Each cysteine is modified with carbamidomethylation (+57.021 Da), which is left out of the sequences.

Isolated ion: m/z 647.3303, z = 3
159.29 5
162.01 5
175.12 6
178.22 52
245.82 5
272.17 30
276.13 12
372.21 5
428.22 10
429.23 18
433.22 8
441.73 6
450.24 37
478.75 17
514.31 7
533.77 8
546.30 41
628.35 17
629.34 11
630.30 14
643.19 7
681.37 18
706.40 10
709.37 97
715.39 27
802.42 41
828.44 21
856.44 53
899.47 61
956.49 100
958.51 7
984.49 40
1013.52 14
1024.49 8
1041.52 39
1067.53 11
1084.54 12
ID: RFELYFQGPSSNK[+114.0429]PR
Reliability: 99%
Molecular formula: C87H130N26O25
Calculated monoisotopic mass: 1938.9700 Da
Mass error: -0.5 ppm
Bond coverage: 12 of 14
Protein match: DNA replication licensing factor MCM7 (MCM7, P33993)
Residues: 133-147
Assignments:
175.12 → y1
272.17 → y2
276.13 → internal-FQ
433.22 → b3
450.24 → y7 2+
478.75 → y8 2+
514.31 → y3
533.77 → y9-H2O 2+
546.30 → b4
628.35 → y4
681.37 → a5
709.37 → b5
715.39 → y5
802.42 → y6
828.44 → a6
856.44 → b6
899.47 → y7
956.49 → y8
984.49 → b7
1013.52 → a8
1024.49 → b8-NH3
1041.52 → b8
1067.53 → y9-NH3
1084.54 → y9

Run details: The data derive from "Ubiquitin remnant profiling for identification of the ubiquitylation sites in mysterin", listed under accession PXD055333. The sample originates from Homo sapiens. Experimental condition: strain: HEK293T; material: cells; genotype: mysterin wild type overexpression; extract: K-ε-GG ubiquitin remnant peptide enrichment. enzyme=trypsin. Acquisition details: instrument Orbitrap Fusion Lumos, fragmentation HCD.